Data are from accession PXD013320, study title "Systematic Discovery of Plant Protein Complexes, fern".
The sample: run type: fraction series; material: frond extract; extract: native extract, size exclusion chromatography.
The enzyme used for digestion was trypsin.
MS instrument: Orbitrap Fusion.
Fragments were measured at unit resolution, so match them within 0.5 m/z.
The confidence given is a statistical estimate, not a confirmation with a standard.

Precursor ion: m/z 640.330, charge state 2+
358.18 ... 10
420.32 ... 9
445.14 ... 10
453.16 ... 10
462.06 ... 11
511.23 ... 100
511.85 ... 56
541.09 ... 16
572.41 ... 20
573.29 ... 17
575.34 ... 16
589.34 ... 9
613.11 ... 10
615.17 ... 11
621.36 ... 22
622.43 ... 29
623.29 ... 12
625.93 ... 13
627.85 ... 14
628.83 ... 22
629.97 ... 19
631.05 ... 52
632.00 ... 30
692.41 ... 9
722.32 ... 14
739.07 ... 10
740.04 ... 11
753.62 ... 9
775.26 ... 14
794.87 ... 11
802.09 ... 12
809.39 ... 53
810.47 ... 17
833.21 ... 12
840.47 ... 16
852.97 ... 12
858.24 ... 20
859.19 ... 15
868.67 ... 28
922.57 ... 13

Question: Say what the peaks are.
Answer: 575.34 = y5; 722.32 = y6; 809.39 = y7; 922.57 = y8; 358.18 = b3; 453.16 = b4-H2O; 462.06 = y4 or y8 2+; 631.05 = parent-H2O 2+; 810.47 = y7 isotope

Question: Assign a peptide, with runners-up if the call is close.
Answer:
1. EDLISFINSNK (prob. 99%)

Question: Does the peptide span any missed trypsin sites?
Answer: No, none.

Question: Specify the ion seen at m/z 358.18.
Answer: The peak at m/z 358.18 is assigned to b3, which represents the first 3 residues (EDL), charge 1+.

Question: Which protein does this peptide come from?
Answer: Protein disulfide-isomerase (KP509_01G011100, A0A8T2VI33), residues 474 to 484.

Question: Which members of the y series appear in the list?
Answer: y5, y6, y7 and y8.